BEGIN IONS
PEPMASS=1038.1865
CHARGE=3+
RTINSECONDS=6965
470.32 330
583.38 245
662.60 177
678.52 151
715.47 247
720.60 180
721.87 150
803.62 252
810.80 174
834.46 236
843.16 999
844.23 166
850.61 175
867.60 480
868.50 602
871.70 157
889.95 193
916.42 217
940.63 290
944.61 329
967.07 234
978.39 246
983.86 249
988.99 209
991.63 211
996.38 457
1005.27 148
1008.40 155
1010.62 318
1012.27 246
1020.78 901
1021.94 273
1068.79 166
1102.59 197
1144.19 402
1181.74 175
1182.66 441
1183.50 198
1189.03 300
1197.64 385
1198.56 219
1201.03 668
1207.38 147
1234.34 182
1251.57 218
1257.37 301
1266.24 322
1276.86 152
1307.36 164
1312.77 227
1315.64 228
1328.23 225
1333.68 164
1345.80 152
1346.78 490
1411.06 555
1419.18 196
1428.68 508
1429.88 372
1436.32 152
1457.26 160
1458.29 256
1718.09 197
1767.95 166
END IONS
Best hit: VVITAQTINEETEPELYDAEGNLINNSK(+8)
Estimated confidence: 99%
Mods: a heavy SILAC label on K28 | Molecular formula: C127[13C]6H214N32[15N]2O51 | Matched intensity: 32% | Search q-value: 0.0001 | Protein's organism: Staphylococcus aureus | Order not fixed by the main ion series: V1-Q6, E10-E13, P14-L16, D18-E20, G21-L23, S27-K28
Fragment annotation: [(843.16, "y15 2+"), (1201.03, "y21 2+"), (1428.68, "b13"), (867.60, "y8"), (1182.66, "y11"), (1144.19, "y20 2+"), (470.32, "y4"), (940.63, "b9"), (583.38, "y5"), (1251.57, "y22 2+"), (1183.50, "y11 isotope"), (850.61, "y8-NH3"), (1181.74, "b11-NH3"), (1767.95, "b16"), (1345.80, "y12"), (1436.32, "b26 2+"), (678.52, "y6-H2O")]

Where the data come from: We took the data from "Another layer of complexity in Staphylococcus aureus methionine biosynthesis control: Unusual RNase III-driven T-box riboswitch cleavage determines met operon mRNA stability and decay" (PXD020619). Taxon: Staphylococcus aureus subsp. aureus str. Newman. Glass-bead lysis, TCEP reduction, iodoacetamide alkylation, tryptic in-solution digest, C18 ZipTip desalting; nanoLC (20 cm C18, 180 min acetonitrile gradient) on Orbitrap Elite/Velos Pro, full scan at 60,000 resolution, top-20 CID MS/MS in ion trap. Enzyme: trypsin. The experiment used CID for fragmentation. Low-resolution MS/MS; allow 0.5 m/z on fragment masses.